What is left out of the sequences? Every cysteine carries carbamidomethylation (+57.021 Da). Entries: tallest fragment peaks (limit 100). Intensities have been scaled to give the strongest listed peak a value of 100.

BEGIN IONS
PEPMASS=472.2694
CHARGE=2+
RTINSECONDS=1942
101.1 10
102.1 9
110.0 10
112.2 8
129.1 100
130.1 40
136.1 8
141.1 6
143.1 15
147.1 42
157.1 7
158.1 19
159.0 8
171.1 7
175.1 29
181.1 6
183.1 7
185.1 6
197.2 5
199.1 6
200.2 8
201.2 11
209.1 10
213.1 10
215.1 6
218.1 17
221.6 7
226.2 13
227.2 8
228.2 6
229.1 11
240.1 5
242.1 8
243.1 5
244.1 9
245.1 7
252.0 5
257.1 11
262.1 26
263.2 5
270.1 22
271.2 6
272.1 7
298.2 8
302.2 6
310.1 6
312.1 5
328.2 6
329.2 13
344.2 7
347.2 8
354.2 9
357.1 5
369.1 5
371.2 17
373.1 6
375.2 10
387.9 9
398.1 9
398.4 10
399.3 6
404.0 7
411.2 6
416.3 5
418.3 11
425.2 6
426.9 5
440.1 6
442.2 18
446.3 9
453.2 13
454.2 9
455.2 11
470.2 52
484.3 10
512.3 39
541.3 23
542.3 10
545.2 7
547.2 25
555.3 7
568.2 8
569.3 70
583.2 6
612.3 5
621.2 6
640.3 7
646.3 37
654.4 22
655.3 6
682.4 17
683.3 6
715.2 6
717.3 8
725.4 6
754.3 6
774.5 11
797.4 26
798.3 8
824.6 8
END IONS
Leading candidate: (carb)-GRNVVLDK
How sure: 0.80
Other candidates: none of these, probability 0.20
Neutral mass: 942.524 Da
Annotated peaks: 101.1 b1 | 129.1 y1-H2O | 147.1 y1 | 229.1 a2 | 240.1 b2-NH3 | 244.1 y2-H2O | 257.1 b2 | 262.1 y2 | 354.2 b3-NH3 | 371.2 b3 | 375.2 y3 | 442.2 a4 | 453.2 b4-NH3 | 470.2 b4 | 541.3 a5 | 555.3 y5-H2O | 569.3 b5 | 654.4 a6 | 682.4 b6 | 683.3 b6 iso1 | 797.4 b7 | 798.3 b7 iso1

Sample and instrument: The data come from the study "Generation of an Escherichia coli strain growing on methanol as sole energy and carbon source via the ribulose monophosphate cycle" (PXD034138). Origin (species): Escherichia coli. Conditions of this sample: material: cells. Proteins were cut into peptides with trypsin. Instrument = Orbitrap Fusion Lumos. Fragment masses are of low resolution, good to about 0.5 m/z.